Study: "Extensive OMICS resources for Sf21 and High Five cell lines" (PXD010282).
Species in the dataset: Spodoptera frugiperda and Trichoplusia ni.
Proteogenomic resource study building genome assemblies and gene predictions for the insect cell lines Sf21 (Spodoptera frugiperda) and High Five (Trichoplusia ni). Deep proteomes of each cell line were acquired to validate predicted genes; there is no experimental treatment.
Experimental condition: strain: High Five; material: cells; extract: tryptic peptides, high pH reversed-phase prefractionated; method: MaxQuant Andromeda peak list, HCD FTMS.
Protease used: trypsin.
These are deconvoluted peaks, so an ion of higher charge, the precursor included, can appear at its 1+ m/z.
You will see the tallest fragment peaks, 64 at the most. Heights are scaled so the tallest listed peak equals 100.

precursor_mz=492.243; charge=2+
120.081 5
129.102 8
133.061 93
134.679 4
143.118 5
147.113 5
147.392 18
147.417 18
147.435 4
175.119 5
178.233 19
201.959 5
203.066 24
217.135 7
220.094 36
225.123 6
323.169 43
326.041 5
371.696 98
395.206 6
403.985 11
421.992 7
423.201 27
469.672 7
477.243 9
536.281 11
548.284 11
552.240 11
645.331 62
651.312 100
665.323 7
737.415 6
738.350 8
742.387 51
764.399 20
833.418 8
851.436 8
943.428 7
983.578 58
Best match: VADHIDISN 99%
Formula: C41H66N12O16
Calculated mass: 982.4720 Da
Share of listed intensity explained: 40%
Protein: Regucalcin (LOC113500261, A0A7E5W7X7)
Observed mass: 982.471 Da
Termini: one end was not made by the enzyme
Stretches of unproven order: V1-H4
Matched peaks: 651.31 b6; 133.06 y1; 220.09 y2; 423.20 b4; 203.07 y2-NH3; 764.40 b7; 536.28 b5; 851.44 b8; 833.42 b8-H2O; 395.21 a4; 143.12 a2